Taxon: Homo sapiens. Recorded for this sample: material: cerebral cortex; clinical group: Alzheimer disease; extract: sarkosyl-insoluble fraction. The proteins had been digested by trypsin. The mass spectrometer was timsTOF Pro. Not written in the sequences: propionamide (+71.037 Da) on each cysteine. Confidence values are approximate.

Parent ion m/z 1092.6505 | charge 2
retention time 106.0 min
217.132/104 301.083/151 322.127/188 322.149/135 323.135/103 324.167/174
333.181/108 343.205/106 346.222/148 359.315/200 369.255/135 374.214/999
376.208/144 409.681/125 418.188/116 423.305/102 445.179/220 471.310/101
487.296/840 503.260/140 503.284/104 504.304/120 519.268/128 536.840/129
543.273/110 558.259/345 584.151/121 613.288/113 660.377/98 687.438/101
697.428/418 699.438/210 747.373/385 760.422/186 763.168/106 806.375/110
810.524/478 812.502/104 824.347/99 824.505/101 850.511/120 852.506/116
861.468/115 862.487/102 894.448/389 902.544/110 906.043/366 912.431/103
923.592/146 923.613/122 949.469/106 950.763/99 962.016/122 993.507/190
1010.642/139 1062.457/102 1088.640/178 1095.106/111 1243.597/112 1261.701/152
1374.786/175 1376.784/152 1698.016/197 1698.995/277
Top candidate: M(+15.99)LILPLIISSLITGLSGLDAK
ID confidence: 99%
Lower-ranked matches: none close
Modified residues: oxidation on M1
Monoisotopic mass: 2183.2851 Da
Mass error: +0.6 ppm
Cleavages seen: 10 of 20
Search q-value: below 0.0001
From protein: Excitatory amino acid transporter 2 (SLC1A2, P43004)
Species: Homo sapiens
Precursor neutral mass: 2183.286 Da
Stretches of unproven order: M1-I3, P5-L6, S10-I12, G14-S16, G17-L18, D19-K21
Marked peaks: 333.181 [y3]; 346.222 [a3]; 374.214 [b3]; 487.296 [b4]; 503.284 [y5]; 697.428 [b6]; 760.422 [y8]; 810.524 [b7]; 861.468 [y9]; 906.043 [y18++]; 923.592 [b8]; 1010.642 [b9]; 1261.701 [y13]; 1374.786 [y14]; 1698.016 [y17]